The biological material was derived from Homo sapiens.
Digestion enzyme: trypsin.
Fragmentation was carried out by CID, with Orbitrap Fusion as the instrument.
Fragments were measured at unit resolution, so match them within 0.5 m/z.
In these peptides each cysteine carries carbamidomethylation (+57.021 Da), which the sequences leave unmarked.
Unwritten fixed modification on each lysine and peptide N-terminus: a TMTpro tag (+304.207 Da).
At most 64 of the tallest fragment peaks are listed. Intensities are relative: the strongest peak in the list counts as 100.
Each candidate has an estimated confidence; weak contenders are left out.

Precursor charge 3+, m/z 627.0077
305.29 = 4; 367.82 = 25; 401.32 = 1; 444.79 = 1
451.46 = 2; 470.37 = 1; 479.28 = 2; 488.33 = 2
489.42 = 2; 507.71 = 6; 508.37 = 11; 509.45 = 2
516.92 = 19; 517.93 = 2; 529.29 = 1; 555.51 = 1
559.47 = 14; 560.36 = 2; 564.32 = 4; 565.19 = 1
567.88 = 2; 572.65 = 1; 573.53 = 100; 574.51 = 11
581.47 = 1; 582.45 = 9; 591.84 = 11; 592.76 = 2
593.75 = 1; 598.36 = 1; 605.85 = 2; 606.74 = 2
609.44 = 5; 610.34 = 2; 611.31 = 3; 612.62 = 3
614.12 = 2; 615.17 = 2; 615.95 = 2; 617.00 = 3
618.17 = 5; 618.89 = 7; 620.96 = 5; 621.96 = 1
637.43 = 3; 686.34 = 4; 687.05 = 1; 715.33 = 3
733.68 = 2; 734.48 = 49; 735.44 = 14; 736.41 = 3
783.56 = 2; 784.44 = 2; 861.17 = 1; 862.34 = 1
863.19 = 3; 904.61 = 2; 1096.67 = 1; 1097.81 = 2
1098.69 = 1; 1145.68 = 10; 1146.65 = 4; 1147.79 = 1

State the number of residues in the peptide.
Peptide length = 14 residues.

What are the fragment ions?
| m/z | ion |
|---|---|
| 367.82 | y4++ |
| 479.28 | b8-H2O++ |
| 488.33 | b8++ |
| 508.37 | y2 |
| 509.45 | y2 isotope |
| 516.92 | b9++ |
| 564.32 | b10-H2O++ |
| 573.53 | b10++ |
| 582.45 | b3-H2O |
| 637.43 | y3 |
| 734.48 | y4 |
| 735.44 | y4 isotope |
| 1145.68 | b10 |
| 1146.65 | b10 isotope |

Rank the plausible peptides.
SHAGGSSSGLPEGK
Reliability: high

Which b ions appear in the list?
b8, b9 and b10.

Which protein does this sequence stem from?
E3 ubiquitin-protein ligase RNF19A (RNF19A, Q9NV58), residues 644 to 657.

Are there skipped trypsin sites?
No site was missed.

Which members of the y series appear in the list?
y2, y3 and y4.